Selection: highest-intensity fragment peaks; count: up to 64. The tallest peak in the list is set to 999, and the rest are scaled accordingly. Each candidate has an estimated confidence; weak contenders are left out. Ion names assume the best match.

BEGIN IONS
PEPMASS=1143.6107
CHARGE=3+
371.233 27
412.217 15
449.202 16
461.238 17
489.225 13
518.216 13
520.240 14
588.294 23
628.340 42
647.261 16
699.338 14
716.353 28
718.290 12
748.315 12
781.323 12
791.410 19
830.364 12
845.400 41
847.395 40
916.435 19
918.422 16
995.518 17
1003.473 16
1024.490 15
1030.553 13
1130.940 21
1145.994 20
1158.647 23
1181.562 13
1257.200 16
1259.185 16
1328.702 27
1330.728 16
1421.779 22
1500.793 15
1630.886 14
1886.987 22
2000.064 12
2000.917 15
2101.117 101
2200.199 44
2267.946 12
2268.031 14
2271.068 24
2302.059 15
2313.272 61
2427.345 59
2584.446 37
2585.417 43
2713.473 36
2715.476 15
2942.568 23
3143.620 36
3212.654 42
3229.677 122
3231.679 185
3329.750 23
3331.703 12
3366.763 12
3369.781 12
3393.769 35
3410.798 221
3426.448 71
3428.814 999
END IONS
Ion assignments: 3428.814 p, 2101.117 y_19, 2313.272 y_21, 2200.199 y_20, 3212.654 y_31-18, 845.400 b_9, 2584.446 y_24, 2713.473 y_25, 3143.620 y_30, 716.353 b_8, 371.233 y_3, 1328.702 b_14, 3329.750 y_32, 2942.568 y_27, 588.294 b_7, 1886.987 y_17, 916.435 b_10, 1003.473 b_11, 1257.200 y_23^2+, 412.217 b_5-18, 699.338 b_8-17, 1630.886 y_15, 2000.064 y_18
Sequences that fit:
- VVSGSGTQEASILVTIQQTLSPSHSQSVVHPVR 90%
Error: +1.3 ppm; Matched intensity: 56%; Bond coverage: 15 of 32; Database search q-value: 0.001; Protein: Basement membrane-specific heparan sulfate proteoglycan core protein (Hspg2, E9PZ16); Location: 2503-2535

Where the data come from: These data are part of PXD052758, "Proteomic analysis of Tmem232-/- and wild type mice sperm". Derived from Mus musculus. Sample conditions: material: sperm from caudal epididymis; time: 8 weeks old; multiplexed genotypes: Tmem232 knockout and wild type. The protease here was trypsin. MS used: timsTOF Pro. Fragment m/z values are singly charged equivalents where a charge could be assigned, and as recorded otherwise.